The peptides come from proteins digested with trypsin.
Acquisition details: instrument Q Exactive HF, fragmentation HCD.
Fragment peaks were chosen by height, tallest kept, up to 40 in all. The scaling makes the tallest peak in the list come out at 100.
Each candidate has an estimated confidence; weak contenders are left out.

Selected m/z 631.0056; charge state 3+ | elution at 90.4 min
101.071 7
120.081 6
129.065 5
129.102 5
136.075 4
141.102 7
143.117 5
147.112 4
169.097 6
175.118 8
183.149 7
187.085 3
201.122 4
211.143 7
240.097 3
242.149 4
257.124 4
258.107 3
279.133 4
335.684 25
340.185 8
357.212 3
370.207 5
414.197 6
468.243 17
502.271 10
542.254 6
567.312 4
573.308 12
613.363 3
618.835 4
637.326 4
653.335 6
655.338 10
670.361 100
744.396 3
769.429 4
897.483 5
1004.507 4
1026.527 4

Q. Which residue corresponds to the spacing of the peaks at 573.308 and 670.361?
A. Difference 97.053, in line with proline (P) (residue mass 97.053).

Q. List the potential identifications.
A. GDLGAQIPLEQVPAAQQR 99%

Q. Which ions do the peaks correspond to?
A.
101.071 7 imm Q
120.081 6 ?
129.065 5 internal GA
129.102 5 ?
136.075 4 ?
141.102 7 internal PA-28
143.117 5 ?
147.112 4 ?
169.097 6 internal PA
175.118 8 y_1
183.149 7 internal IP-28
187.085 3 ?
201.122 4 ?
211.143 7 internal IP
240.097 3 internal EQ-18
242.149 4 internal QI
257.124 4 internal QQ
258.107 3 internal EQ
279.133 4 ?
335.684 25 y_6(2+)
340.185 8 internal PLE
357.212 3 ?
370.207 5 internal LGAQ
414.197 6 b_5
468.243 17 internal PLEQ
502.271 10 y_4
542.254 6 b_6
567.312 4 internal PLEQV
573.308 12 y_5
613.363 3 ?
618.835 4 y_11(2+)
637.326 4 b_7-18
653.335 6 y_6-17
655.338 10 b_7
670.361 100 y_6
744.396 3 ?
769.429 4 y_7
897.483 5 y_8
1004.507 4 ?
1026.527 4 y_9

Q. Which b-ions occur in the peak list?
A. b5, b6 and b7.

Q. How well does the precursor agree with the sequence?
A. Theoretical m/z = 631.0059, thus error = -0.5 ppm.

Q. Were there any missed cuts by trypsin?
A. None present.

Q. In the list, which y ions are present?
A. y1, y4, y5, y6, y7, y8, y9 and y11.